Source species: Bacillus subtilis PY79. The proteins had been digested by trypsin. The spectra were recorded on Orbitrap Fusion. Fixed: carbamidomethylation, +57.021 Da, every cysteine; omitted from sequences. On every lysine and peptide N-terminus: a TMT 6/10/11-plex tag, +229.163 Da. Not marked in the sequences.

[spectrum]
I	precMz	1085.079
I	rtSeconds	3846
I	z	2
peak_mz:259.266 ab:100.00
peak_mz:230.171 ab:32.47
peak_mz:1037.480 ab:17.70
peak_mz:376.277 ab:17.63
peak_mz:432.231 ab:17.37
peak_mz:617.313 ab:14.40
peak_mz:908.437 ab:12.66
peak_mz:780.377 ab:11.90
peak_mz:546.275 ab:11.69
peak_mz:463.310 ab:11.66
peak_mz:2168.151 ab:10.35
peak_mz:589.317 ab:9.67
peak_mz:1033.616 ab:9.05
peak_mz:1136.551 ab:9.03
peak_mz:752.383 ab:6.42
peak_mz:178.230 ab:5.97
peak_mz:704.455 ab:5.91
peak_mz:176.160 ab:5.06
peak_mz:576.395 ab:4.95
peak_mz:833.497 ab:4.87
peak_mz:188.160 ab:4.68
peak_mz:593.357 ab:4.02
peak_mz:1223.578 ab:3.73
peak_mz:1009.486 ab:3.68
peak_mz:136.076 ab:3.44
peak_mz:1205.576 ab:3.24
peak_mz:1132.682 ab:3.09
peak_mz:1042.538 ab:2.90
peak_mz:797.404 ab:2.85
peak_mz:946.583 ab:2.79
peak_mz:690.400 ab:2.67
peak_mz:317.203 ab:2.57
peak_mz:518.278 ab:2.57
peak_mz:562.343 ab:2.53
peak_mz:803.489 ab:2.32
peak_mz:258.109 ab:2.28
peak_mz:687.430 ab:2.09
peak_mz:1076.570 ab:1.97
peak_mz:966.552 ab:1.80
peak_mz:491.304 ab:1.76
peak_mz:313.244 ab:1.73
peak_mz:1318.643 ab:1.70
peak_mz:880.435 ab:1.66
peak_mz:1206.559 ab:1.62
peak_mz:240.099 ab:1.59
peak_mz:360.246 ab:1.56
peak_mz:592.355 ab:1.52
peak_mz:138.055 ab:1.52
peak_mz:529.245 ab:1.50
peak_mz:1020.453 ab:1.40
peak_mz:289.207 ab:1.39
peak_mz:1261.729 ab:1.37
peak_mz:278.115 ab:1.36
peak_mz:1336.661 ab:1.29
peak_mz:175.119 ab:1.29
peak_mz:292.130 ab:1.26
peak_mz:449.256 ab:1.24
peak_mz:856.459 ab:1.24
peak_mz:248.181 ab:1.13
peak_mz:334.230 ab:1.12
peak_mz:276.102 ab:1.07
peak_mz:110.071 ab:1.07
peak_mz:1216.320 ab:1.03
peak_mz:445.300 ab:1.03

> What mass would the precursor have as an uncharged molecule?
2168.143 Da, calculated as (m/z − 1.00728) × 2.

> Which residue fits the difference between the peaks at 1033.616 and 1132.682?
A gap of 99.066 fits valine (V), residue mass 99.068.

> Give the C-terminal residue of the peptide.
K, lysine.

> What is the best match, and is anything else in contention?
SDNAYQEVSLEQLSK, confident

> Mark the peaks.
Imm-Y = 136.076 | intact tag = 230.171 | internal QE-H2O = 240.099 | internal QE = 258.109 | a1 = 289.207 | internal YQ = 292.130 | b1 = 317.203 | y1 = 376.277 | b2 = 432.231 | y2-H2O = 445.300 | y2 = 463.310 | a3 = 518.278 | b3-NH3 = 529.245 | b3 = 546.275 | y3 = 576.395 | a4 = 589.317 | b4 = 617.313 | y4-NH3 = 687.430 | y4 = 704.455 | a5 = 752.383 | b5 = 780.377 | y5 = 833.497 | a6 = 880.435 | b6 = 908.437 | y6 = 946.583 | a7 = 1009.486 | b7-NH3 = 1020.453 | y7 = 1033.616 | b7 = 1037.480 | prec-NH3 2+ = 1076.570 | y8 = 1132.682 | b8 = 1136.551 | b9-H2O = 1205.576 | b9-NH3 = 1206.559 | b9 = 1223.578 | y9 = 1261.729 | b10-H2O = 1318.643 | b10 = 1336.661

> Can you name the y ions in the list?
y1, y2, y3, y4, y5, y6, y7, y8 and y9.